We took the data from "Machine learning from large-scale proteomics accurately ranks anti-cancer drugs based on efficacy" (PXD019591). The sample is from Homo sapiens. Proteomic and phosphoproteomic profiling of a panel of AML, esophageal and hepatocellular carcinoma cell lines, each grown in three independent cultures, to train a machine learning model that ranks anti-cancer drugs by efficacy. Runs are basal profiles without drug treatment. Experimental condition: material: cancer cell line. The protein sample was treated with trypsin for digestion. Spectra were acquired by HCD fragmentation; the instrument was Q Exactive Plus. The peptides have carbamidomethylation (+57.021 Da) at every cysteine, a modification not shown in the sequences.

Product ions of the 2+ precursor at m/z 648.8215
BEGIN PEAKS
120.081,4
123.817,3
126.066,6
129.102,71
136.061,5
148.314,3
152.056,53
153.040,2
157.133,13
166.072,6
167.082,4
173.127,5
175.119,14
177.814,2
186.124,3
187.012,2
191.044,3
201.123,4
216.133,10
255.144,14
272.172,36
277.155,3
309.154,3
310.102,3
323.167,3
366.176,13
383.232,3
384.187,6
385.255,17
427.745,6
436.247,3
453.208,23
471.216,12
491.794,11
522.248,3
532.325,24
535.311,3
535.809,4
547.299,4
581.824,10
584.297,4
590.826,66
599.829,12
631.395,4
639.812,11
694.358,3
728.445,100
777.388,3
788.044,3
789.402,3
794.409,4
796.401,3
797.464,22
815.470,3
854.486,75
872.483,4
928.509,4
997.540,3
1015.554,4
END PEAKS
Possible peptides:
1. ESKGS[Phospho]PVFLPR - 0.99
Mods: phosphorylation on S5; Theoretical neutral mass: 1295.6275 Da; Mass error: +0.7 ppm; From protein: Cyclin-dependent kinase 12 (CDK12, Q9NYV4)
Labelled peaks: 120.08 immonium F | 175.12 y1 | 186.12 internal KG | 216.13 internal SK | 255.14 y2-NH3 | 272.17 y2 | 384.19 b4-H2O | 385.26 y3 | 427.75 y8-H3PO4^2 | 471.22 b5-H3PO4 | 491.79 y9-H3PO4^2 | 532.33 y4 | 535.31 y10-H3PO4^2 | 535.81 y10-H3PO4^2 iso1 | 584.30 y10^2 | 599.83 precursor-H3PO4^2 | 631.40 y5 | 639.81 precursor-H2O^2 | 728.45 y6 | 797.46 y7-H3PO4 | 854.49 y8-H3PO4